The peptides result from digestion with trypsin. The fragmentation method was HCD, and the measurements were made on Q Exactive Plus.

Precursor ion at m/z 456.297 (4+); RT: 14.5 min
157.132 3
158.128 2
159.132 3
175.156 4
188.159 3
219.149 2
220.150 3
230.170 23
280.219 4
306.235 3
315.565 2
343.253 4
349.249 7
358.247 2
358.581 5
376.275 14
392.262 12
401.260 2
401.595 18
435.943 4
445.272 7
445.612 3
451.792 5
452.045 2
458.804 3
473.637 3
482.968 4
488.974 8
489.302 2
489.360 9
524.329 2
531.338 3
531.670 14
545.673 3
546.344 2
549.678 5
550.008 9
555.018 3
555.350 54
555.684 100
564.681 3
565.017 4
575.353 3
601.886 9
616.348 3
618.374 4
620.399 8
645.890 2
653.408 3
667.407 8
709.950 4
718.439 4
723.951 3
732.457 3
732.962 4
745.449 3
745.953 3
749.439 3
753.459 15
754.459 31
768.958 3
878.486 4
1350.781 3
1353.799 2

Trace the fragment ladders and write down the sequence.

Precursor (4+) at m/z 456.297: neutral mass 1821.159 Da.

y series, C-terminal residue first, counted from water plus a proton (19.018):
y1 376.275: +357.257 = K(+229.16)
y2 489.360: +113.085 = L/I
y3 620.399: +131.039 = M
y4 749.439: +129.040 = E
y5 878.486: +129.047 = E
The last y ion falls 943.68 short of MH+, which corresponds to possibly K(+229.16) + K(+229.16), after taking off the terminal +229.16

These steps get as far as [gap 943.68]EEMLK(tmt), leaving the gaps open. L is written for L/I.

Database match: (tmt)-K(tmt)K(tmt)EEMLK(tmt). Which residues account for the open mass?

943.68 Da is (tmt)-K(tmt)K(tmt), whose residues add up to 943.679.
Total: 1821.157 Da calculated, 1821.159 Da from the precursor.

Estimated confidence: 0.99
Matched peaks:
- 376.28: y1
- 489.36: y2
- 620.40: y3
- 749.44: y4
- 878.49: y5
- 618.37: y6^2
- 315.57: b2^3
- 358.58: b3^3
- 601.89: b4^2
- 401.60: b4^3
- 667.41: b5^2
- 445.27: b5^3
- 723.95: b6^2
- 482.97: b6^3
- 451.79: precursor-18^4
- 452.05: precursor-17^4
- 616.35: internal K(tmt)EE
- 230.17: whole tag